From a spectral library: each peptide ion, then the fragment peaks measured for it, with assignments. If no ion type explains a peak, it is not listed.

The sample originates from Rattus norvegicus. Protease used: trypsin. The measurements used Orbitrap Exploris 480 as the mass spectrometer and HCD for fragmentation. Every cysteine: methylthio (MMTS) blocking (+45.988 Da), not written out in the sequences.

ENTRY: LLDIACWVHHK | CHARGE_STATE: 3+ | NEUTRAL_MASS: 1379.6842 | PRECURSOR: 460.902
mz	RelativeIntensity	ion
201.123	100	int(LD-CO)
199.180	85	a2
229.118	53	int(LD)
926.410	51	y7
855.375	39	y6
421.231	27	y3
284.171	26	y2
577.768	25	y9++
706.376	23	y5
463.710	21	y7++
110.071	21	immonium H
147.113	20	y1
227.175	16	b2
342.202	15	b3
300.155	15	int(DIA)
129.102	13	y1-H2O
159.092	13	immonium W
266.160	12	y2-H2O
520.302	11	y4
634.307	10	y10++
130.087	9	y1-NH3
185.129	7	int(IA)
275.126	7	int(HH)
428.192	7	y6++
Confidence: high, 99%

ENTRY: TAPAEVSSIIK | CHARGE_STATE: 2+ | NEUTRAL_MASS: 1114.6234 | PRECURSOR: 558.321
mz	RelativeIntensity	ion
472.277	100	y9++
147.113	55	y1
129.102	38	y1-H2O
846.493	30	y8
775.458	28	y7
145.097	28	a2
130.086	27	y1-NH3
943.545	27	y9
173.092	18	b2
646.416	9	y6
Confidence: high, 99%

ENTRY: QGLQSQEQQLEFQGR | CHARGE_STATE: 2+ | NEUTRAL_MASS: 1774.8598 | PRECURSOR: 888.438
mz	RelativeIntensity	ion
879.435	100	prec-H2O++
879.924	75	prec-NH3++
1349.634	69	y11
1134.569	42	y9
507.265	38	y4
299.170	36	b3
1005.501	33	y8
1262.617	30	y10
232.140	29	y2
1477.690	29	y12
636.306	28	y5
824.409	25	y14++
410.204	22	b4-NH3
877.440	21	y7
730.345	19	y12-H2O++
1123.548	17	b10-NH3
749.388	15	y6
175.120	15	y1
186.086	15	b2
282.145	14	b3-NH3
754.321	14	b7-NH3
1460.659	13	y12-NH3
360.198	13	y3
Confidence: high, 99%

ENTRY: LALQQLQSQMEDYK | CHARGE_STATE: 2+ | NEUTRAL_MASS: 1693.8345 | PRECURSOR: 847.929
mz	RelativeIntensity	ion
1141.520	100	y9
900.375	95	y7
1028.435	84	y8
1269.577	82	y10
185.128	75	b2
242.150	61	int(LQ)
310.176	43	y2
1252.552	41	y10-NH3
1011.407	37	y8-NH3
685.286	33	y5
370.208	31	int(LQQ)
690.316	30	y11-H2O++
147.113	29	y1
1397.635	28	y11
554.334	28	b5
157.133	27	a2
298.212	27	b3
1380.610	25	y11-NH3
426.271	25	b4
425.203	25	y3
813.343	21	y6
554.245	19	y4
257.124	18	int(QQ)
313.187	17	int(ALQ)
537.304	16	b5-NH3
667.413	16	b6
1251.570	13	y10-H2O
1510.714	12	y12
129.102	11	y1-H2O
441.246	11	int(ALQQ)
Confidence: high, 99%